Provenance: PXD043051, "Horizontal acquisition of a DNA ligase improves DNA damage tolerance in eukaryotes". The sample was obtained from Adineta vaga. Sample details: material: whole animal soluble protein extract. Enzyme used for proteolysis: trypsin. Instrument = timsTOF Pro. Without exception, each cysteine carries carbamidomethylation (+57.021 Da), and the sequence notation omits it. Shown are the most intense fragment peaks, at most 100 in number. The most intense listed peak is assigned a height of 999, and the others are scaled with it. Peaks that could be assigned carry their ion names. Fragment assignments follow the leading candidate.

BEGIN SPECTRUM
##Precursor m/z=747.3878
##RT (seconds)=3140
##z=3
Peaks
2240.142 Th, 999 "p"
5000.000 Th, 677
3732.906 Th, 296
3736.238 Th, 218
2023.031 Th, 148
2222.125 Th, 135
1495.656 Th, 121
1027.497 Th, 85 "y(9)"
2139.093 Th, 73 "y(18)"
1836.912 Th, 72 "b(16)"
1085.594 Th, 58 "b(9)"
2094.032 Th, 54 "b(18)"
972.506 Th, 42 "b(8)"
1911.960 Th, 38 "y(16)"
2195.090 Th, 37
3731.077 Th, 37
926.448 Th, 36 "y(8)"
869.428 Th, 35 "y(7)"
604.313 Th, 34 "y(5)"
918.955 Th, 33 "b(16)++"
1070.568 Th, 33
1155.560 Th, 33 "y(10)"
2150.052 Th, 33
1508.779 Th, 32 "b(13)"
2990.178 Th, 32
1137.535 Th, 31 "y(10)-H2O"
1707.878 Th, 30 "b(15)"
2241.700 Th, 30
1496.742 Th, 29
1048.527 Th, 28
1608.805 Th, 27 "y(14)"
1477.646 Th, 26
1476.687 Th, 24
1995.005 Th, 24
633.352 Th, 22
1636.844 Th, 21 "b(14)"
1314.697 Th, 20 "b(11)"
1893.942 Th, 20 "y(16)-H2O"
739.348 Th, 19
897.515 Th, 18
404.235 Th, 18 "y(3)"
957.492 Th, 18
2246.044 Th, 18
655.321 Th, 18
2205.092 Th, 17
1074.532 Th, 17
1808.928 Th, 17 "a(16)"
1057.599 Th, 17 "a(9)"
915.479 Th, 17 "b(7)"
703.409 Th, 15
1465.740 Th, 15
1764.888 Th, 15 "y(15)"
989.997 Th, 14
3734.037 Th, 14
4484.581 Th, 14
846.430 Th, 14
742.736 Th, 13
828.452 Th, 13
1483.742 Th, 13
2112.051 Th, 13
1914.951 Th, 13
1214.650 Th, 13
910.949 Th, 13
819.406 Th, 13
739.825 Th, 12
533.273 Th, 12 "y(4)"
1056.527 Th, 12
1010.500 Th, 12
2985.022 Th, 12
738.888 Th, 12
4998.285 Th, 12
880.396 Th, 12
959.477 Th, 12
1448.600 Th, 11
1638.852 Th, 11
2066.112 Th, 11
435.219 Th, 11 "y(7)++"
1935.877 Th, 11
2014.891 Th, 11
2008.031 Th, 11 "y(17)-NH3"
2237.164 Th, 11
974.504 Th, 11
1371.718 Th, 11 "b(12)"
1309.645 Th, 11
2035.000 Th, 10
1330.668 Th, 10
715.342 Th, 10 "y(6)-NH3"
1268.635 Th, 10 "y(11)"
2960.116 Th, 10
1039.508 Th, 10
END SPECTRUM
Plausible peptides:
* TNIFRPWGIQTGHQAEWAK	0.99
Elemental formula: C103H150N30O27
Precursor error: +5.8 ppm
Explained intensity: 44%
Bonds covered: 15 of 18
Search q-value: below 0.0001
Measured neutral mass: 2239.142 Da